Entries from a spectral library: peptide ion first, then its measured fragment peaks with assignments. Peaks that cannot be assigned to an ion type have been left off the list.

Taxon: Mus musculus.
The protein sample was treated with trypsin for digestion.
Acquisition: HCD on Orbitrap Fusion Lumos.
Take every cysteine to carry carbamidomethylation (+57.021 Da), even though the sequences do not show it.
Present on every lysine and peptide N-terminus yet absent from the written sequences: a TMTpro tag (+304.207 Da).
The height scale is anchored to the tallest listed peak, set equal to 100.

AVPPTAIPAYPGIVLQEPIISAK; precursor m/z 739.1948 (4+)
[136.0755,10.7] <Imm-Y>,
[268.1656,9.9] <int PGI>,
[305.2143,4.0] <cleaved tag>,
[332.1603,5.3] <int PAY>,
[348.2558,6.5] <a1>,
[367.1968,6.4] <int PPTA>,
[367.2335,13.5] <int PGIV>,
[376.2527,13.2] <b1>,
[451.3204,40.1] <y1>,
[475.3203,100.0] <b2>,
[480.2817,7.4] <int PPTAI>,
[480.3193,8.0] <int PGIVL>,
[486.2351,4.4] <int PAYPG>,
[522.3564,23.1] <y2>,
[599.3206,12.7] <int PAYPGI>,
[608.3809,9.8] <int PGIVLQ>,
[609.3901,51.1] <y3>,
[722.4733,24.1] <y4>,
[752.4614,10.9] <b5-18>,
[770.4754,4.5] <b5>,
[841.5106,33.4] <b6>,
[932.6095,30.1] <y6>,
[954.5945,25.9] <b7>,
[1043.6495,4.8] <y7-18>,
[1061.6500,5.6] <y7>,
[1302.7986,5.6] <y9>
Confidence in the match: 99%

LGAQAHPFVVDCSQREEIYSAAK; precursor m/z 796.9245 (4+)
[101.0708,5.7] <Imm-Q>,
[110.0714,96.8] <Imm-H>,
[136.0755,7.2] <Imm-Y>,
[181.1083,8.3] <int AH-28>,
[209.1031,5.2] <int AH>,
[217.1339,17.7] <int PF-28>,
[235.1190,4.6] <int HP>,
[245.1288,29.7] <int PF>,
[305.2145,12.4] <cleaved tag>,
[344.1971,9.7] <int PFV>,
[418.2983,15.8] <b1>,
[441.7600,25.8] <b6^2>,
[451.3212,27.0] <y1>,
[475.3219,15.8] <b2>,
[518.3615,4.3] <a3>,
[522.3583,24.0] <y2>,
[546.3578,30.0] <b3>,
[563.8224,7.3] <b8^2>,
[593.3955,11.0] <y3>,
[613.3569,7.3] <b9^2>,
[613.8566,7.7] <b9^2+i>,
[646.4214,8.5] <a4>,
[662.4168,7.3] <y4-18>,
[674.4167,59.4] <b4>,
[680.4289,15.2] <y4>,
[717.4602,13.3] <a5>,
[745.4544,100.0] <b5>,
[793.4326,4.2] <y11^2>,
[843.4905,13.3] <y5>,
[854.5174,15.4] <a6>,
[873.4447,11.6] <y12^2>,
[873.9475,21.7] <y12^2+i>,
[882.5140,21.7] <b6>,
[930.9593,6.8] <y13^2>,
[956.5775,5.8] <y6>,
[980.4941,14.0] <y14^2>,
[980.9948,25.0] <y14^2+i>,
[1030.0319,9.7] <y15^2>,
[1030.5315,22.9] <y15^2+i>,
[1103.5590,6.4] <y16^2>,
[1152.0869,30.7] <y17^2>
Confidence in the match: 99%

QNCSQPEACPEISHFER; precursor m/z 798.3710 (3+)
[101.0707,5.9] <Imm-Q>,
[175.1186,31.1] <y1>,
[298.1400,19.5] <int PEA>,
[304.1612,14.6] <y2>,
[433.2741,39.4] <b1>,
[507.7524,15.5] <y8^2>,
[547.3167,26.5] <b2>,
[675.3204,21.1] <y5>,
[679.3605,13.7] <a3>,
[707.3494,22.2] <b3>,
[788.4072,23.1] <y6>,
[794.3811,24.7] <b4>,
[894.4438,25.2] <a5>,
[922.4382,60.8] <b5>,
[1014.4989,100.0] <y8>,
[1174.5299,25.7] <y9>,
[1245.5687,22.1] <y10>,
[1471.6670,30.2] <y12>
Confidence in the match: 99%

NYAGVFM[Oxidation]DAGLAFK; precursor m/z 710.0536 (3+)
[120.0807,31.9] <Imm-F>,
[136.0758,6.1] <Imm-Y>,
[187.0714,3.0] <int DA>,
[242.1503,3.4] <int AGL>,
[244.0931,4.4] <int DAG>,
[263.0698,15.2] <int M[Oxidation]D>,
[295.1117,7.1] <int FM[Oxidation]>,
[305.2138,11.2] <cleaved tag>,
[334.1062,6.2] <int M[Oxidation]DA>,
[357.1763,1.8] <int DAGL>,
[391.1283,4.2] <int M[Oxidation]DAG>,
[410.1377,37.0] <int FM[Oxidation]D>,
[419.2583,11.5] <b1>,
[451.3198,64.7] <y1>,
[481.1744,2.7] <int FM[Oxidation]DA>,
[509.2070,2.2] <int VFM[Oxidation]D>,
[554.3239,3.1] <a2>,
[582.3206,14.4] <b2>,
[598.3884,62.8] <y2>,
[653.3582,27.1] <b3>,
[669.4257,54.0] <y3>,
[781.4532,14.8] <a5>,
[782.5135,3.9] <y4>,
[792.4218,2.2] <b5-17>,
[809.4480,100.0] <b5>,
[839.5320,15.4] <y5>,
[910.5651,2.4] <y6>,
[911.5705,2.4] <y6+i>,
[928.5229,2.5] <a6>,
[956.5156,29.6] <b6>,
[1282.6384,2.5] <b10-64>,
[1346.6265,2.8] <b10>,
[1347.6339,3.3] <b10+i>
Confidence in the match: 99%